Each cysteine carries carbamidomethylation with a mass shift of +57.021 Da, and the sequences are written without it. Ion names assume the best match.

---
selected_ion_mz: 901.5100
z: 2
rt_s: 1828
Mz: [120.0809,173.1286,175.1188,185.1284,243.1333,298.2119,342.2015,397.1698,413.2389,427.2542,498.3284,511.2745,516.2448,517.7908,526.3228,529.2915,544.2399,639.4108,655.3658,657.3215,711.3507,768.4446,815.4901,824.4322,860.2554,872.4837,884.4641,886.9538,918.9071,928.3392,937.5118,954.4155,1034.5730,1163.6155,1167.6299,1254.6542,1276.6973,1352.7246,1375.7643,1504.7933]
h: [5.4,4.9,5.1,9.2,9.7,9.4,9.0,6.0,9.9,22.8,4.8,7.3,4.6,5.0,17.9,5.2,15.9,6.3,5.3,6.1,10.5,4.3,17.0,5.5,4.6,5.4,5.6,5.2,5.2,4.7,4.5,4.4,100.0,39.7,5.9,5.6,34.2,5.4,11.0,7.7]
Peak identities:
y1: 175.12
y4: 511.27
y6: 711.35
y7: 824.43
y8: 937.51
y9: 1034.57
y9 2+: 517.79
y10: 1163.62
y11: 1276.70
y12: 1375.76
y13: 1504.79
b2: 185.13
b3: 298.21
b4: 427.25
b5: 526.32
b6: 639.41
b7: 768.44
a5: 498.33
IE internal: 243.13
IEV internal: 342.20
Plausible peptides:
1. ALIEVLQ[Deamidated]PLIAEHQAR: almost certain, 99%
Mods: deamidation on Q7
Formula: C81H136N22O24
Error: -2.4 ppm
Protein's organism: Homo sapiens
Measured neutral mass: 1801.005 Da
Residues the ladder does not order: A1-L2, A11-E12, H13-A15

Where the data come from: The sample comes from Homo sapiens. Sample conditions: run type: fraction series; strain: HEK293; material: cells; fraction: 13. Enzymatic digestion was performed using trypsin. Frag. method: HCD.